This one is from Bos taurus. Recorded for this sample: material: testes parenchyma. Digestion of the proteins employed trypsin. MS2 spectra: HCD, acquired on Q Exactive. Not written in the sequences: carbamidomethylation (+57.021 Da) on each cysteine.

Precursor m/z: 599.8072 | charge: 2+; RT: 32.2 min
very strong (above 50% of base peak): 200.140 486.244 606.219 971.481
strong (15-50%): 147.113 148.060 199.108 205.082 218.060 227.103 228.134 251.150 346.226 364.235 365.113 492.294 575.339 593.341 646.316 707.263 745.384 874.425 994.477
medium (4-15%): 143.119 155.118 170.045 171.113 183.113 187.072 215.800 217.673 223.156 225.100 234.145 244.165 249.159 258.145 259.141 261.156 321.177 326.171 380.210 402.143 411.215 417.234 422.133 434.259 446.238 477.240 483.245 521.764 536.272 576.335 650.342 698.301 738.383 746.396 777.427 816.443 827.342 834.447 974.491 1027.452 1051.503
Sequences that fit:
- NIPEVAENGAGK, 99%
Modified residues: none
Formula: C50H83N15O19
Monoisotopic mass: 1197.5990 Da
Mass error: +0.7 ppm
Bonds covered: 6 of 11
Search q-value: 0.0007
Protein: Protein GOLM2 (GOLM2, A2VE10)
Location: 216-227
Observed mass: 1197.600 Da
Residues whose order the peaks leave open: N1-I2, A6-E7, N8-G11
Peak assignments: y1 = 147.113; a2 = 200.140; b2 = 228.134; y3-NH3 = 258.145; int. PEV = 326.171; y5 = 446.238; y10-H2O++ = 477.240; y10++ = 486.244; b5-NH3 = 536.272; y7 = 646.316; y8 = 745.384; y9 = 874.425; y10 = 971.481